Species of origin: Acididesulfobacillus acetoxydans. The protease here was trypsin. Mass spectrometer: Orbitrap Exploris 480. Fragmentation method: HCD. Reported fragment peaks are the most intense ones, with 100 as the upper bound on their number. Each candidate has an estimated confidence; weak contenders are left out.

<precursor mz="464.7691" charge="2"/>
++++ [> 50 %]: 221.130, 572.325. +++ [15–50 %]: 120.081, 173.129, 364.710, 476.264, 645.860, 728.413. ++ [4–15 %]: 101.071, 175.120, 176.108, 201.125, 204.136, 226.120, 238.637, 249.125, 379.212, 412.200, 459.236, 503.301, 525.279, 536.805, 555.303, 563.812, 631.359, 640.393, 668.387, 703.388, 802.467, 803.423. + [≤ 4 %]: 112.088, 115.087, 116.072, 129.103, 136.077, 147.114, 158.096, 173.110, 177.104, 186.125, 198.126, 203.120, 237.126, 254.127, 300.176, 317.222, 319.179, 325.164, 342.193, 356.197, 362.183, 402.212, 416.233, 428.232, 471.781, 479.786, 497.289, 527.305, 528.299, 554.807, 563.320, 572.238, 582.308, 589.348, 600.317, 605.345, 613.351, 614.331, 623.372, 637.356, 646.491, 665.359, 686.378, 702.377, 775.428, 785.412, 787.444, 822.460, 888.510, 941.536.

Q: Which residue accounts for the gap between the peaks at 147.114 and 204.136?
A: The spacing of 57.022 matches glycine (G), whose residue mass is 57.021.

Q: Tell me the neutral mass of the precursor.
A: It comes to 927.524 Da, via (m/z − 1.00728) × 2.

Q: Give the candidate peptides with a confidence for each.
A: {"SLPQWIGK": "near certain, 99%"}

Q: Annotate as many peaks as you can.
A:
147.114: y1
204.136: y2
317.222: y3
503.301: y4
631.359: y5
728.413: y6
364.710: y6++
201.125: b2
129.103: y1-H2O
186.125: y2-H2O
614.331: y5-NH3
356.197: y6-NH3++
173.129: a2
412.200: int(PQW)
428.232: int(QWI)
582.308: int(PQWIG)
101.071: imm. Q
Probable second peptide in the scan: TFANRVNIPGFR, 3+, precursor 464.59. Ions: y1 175.120, b2 249.125, y3 379.212, y4 476.264, y5 589.348, y6 703.388, y7 802.467, b7 803.423